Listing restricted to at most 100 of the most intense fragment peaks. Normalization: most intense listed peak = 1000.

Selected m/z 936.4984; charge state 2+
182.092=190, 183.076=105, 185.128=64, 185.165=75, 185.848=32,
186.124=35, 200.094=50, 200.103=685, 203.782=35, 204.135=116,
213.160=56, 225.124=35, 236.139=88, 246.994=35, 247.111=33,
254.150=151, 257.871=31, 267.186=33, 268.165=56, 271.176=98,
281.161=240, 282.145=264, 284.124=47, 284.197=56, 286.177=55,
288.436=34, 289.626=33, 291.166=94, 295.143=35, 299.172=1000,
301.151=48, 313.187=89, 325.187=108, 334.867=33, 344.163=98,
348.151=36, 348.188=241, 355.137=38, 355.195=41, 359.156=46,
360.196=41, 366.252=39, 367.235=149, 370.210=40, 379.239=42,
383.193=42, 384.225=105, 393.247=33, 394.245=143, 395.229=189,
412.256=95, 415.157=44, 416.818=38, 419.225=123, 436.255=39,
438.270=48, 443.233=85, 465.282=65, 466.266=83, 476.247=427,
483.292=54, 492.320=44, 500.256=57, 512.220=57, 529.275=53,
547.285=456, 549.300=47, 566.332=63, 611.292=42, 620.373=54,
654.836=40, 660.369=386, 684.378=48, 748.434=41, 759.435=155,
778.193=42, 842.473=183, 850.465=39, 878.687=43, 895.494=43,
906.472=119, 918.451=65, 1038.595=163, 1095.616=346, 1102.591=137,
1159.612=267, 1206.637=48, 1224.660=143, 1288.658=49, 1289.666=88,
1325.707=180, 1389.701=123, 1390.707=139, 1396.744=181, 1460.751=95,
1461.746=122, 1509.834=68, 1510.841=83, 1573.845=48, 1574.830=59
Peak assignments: 204.135 (y2+), 291.166 (y3+), 348.188 (y4+), 419.225 (y5+), 476.247 (y6+), 547.285 (y7+), 660.369 (y8+), 759.435 (y9+), 906.472 (y10+), 1102.591 (y12+), 1159.612 (y13+), 1288.658 (y14+), 1389.701 (y15+), 1460.751 (y16+), 200.103 (b2+), 299.172 (b3+), 412.256 (b4+), 483.292 (b5+), 1325.707 (b13+), 1396.744 (b14+), 186.124 (y2-H2O+), 529.275 (y7-H2O+), 842.473 (y10-CH4SO+), 1038.595 (y12-CH4SO+), 1095.616 (y13-CH4SO+), 1224.660 (y14-CH4SO+), 1509.834 (y17-CH4SO+), 182.092 (b2-H2O+), 183.076 (b2-NH3+), 281.161 (b3-H2O+), 282.145 (b3-NH3+), 394.245 (b4-H2O+), 395.229 (b4-NH3+), 465.282 (b5-H2O+), 466.266 (b5-NH3+), 566.332 (b6-H2O+), 271.176 (a3+), 185.128 (internal-LA), 185.165 (internal-VL-CO), 213.160 (internal-VL), 247.111 (internal-VM[+15.9949]), 254.150 (internal-GPV), 268.165 (internal-LAT-H2O), 284.124 (internal-EGP), 284.197 (internal-AVL), 286.177 (internal-LAT), 313.187 (internal-LAGA), 344.163 (internal-PVM[+15.9949]), 359.156 (internal-ATEG), 360.196 (internal-M[+15.9949]VL), 383.193 (internal-EGPV), 443.233 (internal-PVM[+15.9949]V), 1390.707 (y15+ iso1), 1461.746 (y16+ iso1), 1510.841 (y17-CH4SO+ iso1)
Leading candidate: QAVLATEGPVM[+15.9949]VLAGAGSGK
Conf.: 0.99
Calculated mass: 1870.9822 Da
Mass error: -0.0 ppm
Share of listed intensity explained: 80%
Backbone bonds with an ion: 16 of 19
Measured neutral mass: 1870.982 Da
Residues the ladder does not order: Q1-A2, P9-V10, G19-K20

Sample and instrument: Species: Chlorobaculum tepidum TLS. Sample conditions: material: extracellular sulfur globules; time: 40 hours post incubation. The protein sample was treated with trypsin for digestion. Fragmentation by HCD.